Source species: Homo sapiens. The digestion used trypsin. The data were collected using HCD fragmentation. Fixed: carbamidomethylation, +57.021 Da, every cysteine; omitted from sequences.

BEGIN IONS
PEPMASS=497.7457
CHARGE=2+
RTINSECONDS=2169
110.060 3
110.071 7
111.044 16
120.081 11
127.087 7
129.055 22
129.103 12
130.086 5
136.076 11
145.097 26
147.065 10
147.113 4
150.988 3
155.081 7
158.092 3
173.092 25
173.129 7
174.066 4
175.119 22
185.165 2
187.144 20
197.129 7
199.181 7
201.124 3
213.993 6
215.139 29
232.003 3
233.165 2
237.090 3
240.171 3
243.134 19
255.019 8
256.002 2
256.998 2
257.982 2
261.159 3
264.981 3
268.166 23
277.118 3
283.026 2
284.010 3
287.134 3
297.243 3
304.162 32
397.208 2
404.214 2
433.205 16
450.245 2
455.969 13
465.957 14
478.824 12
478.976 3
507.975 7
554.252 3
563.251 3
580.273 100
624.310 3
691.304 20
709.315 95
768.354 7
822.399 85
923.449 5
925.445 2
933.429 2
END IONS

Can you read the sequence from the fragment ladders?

With m/z 497.7457 and charge 2+, the precursor has a neutral mass of 993.477 Da.

Reading the y ions from the C-terminus, with water plus a proton (19.018) as the start:
y1 175.119: +156.101 = R
y2 304.162: +129.043 = E
y3 433.205: +129.043 = E
y4 580.273: +147.068 = F
y5 709.315: +129.042 = E
y6 822.399: +113.084 = L/I
y7 923.449: +101.050 = T
Delta mass, final y ion to intact peptide (MH+): 71.04 = A

Calculated mass 993.477 Da; matched peptide ATLEFEER. The steps do not tell L from I, so the letters chosen there are not shown by the ladders.

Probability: 0.99
Peak labels: 120.081 (imm(F)); 145.097 (a2); 155.081 (b2-H2O); 158.092 (y1-NH3); 173.092 (b2); 175.119 (y1); 187.144 (internal TL-CO); 197.129 (internal TL-H2O); 215.139 (internal TL); 243.134 (internal LE); 268.166 (b3-H2O); 277.118 (internal EF); 287.134 (y2-NH3); 304.162 (y2); 397.208 (b4-H2O); 433.205 (y3); 563.251 (y4-NH3); 580.273 (y4); 691.304 (y5-H2O); 709.315 (y5); 822.399 (y6); 923.449 (y7)